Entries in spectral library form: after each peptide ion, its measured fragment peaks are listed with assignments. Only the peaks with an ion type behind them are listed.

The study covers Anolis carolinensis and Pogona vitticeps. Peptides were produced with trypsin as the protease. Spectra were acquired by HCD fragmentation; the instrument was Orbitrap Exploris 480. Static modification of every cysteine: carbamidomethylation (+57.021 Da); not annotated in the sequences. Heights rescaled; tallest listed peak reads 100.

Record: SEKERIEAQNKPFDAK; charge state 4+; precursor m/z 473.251
129.1028 100 y1-H2O
130.0868 14 y1-NH3
147.1135 24 y1
189.0878 39 a2
200.1401 8 y2-H2O
217.0824 17 b2
218.1512 60 y2
289.1540 16 y5++
333.1779 8 y3
360.1564 27 int(PFD)
431.1936 9 int(PFDA)
436.7296 8 b7++
468.9937 6 p-NH3++++
470.9154 6 b12+++
480.2475 11 y4
536.2764 10 b9++
558.2842 11 b14+++
577.3005 64 y5
593.3034 6 b10++
943.4877 7 b8
1185.5880 6 b10
Confidence: very high, 99%